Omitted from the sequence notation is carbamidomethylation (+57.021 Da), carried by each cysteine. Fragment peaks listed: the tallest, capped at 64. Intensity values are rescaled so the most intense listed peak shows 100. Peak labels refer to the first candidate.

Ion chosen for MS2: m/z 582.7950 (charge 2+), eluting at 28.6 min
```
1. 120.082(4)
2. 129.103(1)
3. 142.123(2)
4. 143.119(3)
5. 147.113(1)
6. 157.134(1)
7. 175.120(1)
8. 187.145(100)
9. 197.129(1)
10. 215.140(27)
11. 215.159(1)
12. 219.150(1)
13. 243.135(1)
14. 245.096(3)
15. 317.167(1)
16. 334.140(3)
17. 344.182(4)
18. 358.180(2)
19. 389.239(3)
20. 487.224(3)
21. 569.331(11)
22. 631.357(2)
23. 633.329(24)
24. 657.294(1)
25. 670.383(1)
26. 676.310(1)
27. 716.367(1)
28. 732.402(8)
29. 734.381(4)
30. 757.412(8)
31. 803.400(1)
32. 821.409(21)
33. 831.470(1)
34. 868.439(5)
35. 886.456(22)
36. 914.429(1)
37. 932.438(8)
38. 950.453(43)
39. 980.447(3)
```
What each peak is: y1 at 147.113 | y3 at 389.239 | y5 at 633.329 | y5++ at 317.167 | y6 at 734.381 | y7 at 821.409 | y8 at 950.453 | b2 at 215.140 | b3 at 344.182 | y1-H2O at 129.103 | y5-CH4SO at 569.331 | y6-CH4SO at 670.383 | y6-H2O at 716.367 | y7-CH4SO at 757.412 | y7-H2O at 803.400 | y8-CH4SO at 886.456 | y8-H2O at 932.438 | b2-H2O at 197.129 | a2 at 187.145 | int(LE) at 243.135 | int(PM[Oxidation]) at 245.096 | int(PM[Oxidation]L) at 358.180 | int(PM[Oxidation]LE) at 487.224
Match: TLESTPM[Oxidation]LEK, probability 0.99
Modifications: oxidation on M7
Chemical formula: C49H85N11O19S
Calculated mass: 1163.5744 Da
Share of listed intensity explained: 89%
Species: Homo sapiens
Residues whose order the peaks leave open: T1-L2, P6-M7, L8-E9

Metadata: The sample material stems from Homo sapiens. Fragmentation by HCD.